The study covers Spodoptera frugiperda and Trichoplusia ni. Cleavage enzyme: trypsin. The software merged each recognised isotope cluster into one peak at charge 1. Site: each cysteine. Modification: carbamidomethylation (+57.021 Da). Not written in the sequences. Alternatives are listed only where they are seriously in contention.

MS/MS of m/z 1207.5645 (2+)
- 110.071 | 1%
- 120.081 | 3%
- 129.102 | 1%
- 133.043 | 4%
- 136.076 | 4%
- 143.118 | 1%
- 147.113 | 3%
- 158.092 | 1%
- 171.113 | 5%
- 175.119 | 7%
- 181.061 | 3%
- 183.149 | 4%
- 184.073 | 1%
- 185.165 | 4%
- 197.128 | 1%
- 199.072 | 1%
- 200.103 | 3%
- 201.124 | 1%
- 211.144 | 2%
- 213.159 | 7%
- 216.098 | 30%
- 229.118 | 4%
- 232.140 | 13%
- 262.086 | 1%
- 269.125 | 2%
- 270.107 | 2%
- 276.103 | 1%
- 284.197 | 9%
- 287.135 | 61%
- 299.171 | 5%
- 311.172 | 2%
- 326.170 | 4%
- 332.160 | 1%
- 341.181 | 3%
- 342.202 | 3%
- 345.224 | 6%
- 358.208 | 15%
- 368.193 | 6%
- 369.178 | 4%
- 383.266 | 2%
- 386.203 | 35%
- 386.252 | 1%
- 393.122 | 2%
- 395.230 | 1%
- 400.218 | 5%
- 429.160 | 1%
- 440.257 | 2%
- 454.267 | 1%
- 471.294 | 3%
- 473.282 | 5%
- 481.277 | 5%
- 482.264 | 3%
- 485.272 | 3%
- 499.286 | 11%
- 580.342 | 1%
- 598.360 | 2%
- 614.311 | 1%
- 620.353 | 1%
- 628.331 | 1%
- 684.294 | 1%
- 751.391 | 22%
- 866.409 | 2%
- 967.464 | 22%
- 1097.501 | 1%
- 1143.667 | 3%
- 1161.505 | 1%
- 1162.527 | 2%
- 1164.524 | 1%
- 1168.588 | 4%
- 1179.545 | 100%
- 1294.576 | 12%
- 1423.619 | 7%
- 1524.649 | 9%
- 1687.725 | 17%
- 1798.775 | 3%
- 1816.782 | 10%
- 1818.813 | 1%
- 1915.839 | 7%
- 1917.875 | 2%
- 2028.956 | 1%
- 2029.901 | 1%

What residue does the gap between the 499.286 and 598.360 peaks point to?
Difference 99.074, in line with valine (V) (residue mass 99.068).

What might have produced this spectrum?
1) SQAVIVEYTEDPDTDMFQIGR, probability 0.99

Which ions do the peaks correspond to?
120.081 -> Imm-F, 136.076 -> Imm-Y, 143.118 -> int. AV-28, 158.092 -> y1-17, 171.113 -> int. AV, 175.119 -> y1, 185.165 -> int. VI-28, 199.072 -> b2-17, 200.103 -> int. QA, 201.124 -> int. VE-28, 213.159 -> int. VI, 216.098 -> b2, 229.118 -> int. VE, 232.140 -> y2, 269.125 -> b3-18, 270.107 -> b3-17, 284.197 -> int. AVI, 287.135 -> b3, 299.171 -> int. QAV, 342.202 -> int. IVE, 345.224 -> y3, 358.208 -> a4, 368.193 -> b4-18, 369.178 -> b4-17, 383.266 -> int. AVIV, 386.203 -> b4, 429.160 -> int. DPDT, 471.294 -> a5, 473.282 -> y4, 481.277 -> b5-18, 482.264 -> b5-17, 499.286 -> b5, 580.342 -> b6-18, 598.360 -> b6, 620.353 -> y5, 751.391 -> y6, 967.464 -> y8, 1162.527 -> y10-17, 1179.545 -> y10, 1294.576 -> y11, 1423.619 -> y12, 1687.725 -> y14, 1798.775 -> y15-18, 1816.782 -> y15, 1915.839 -> y16